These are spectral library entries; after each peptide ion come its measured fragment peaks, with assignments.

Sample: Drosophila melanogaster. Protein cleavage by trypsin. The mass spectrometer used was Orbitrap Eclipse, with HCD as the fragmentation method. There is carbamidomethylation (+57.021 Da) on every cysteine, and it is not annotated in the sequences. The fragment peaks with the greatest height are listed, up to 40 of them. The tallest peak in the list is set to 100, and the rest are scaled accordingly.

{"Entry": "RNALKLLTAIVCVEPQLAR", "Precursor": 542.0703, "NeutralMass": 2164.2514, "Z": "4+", "data": [[157.133, 22], [159.092, 5], [169.097, 6], [175.119, 9, "y1"], [185.128, 35], [199.180, 14], [226.118, 7], [227.175, 10], [253.191, 6], [282.145, 6], [292.680, 16, "y5^2+"], [298.213, 22], [315.167, 5], [428.250, 7], [455.272, 5, "b4"], [473.308, 5], [482.308, 5, "b9-H2O^2+"], [487.298, 8, "y4"], [491.314, 10, "b9^2+"], [507.292, 15], [530.329, 6], [533.858, 9], [547.856, 17, "b10^2+"], [584.351, 100, "y5"], [586.392, 7], [597.390, 10, "b11^2+"], [619.360, 7], [631.900, 6], [643.414, 6], [673.423, 77], [695.384, 8, "y6-H2O"], [713.393, 14, "y6"], [730.445, 19], [732.443, 6], [786.507, 82], [803.479, 8], [812.461, 8, "y7"], [899.591, 52], [916.523, 20], [970.627, 22]]}
Confidence: 99%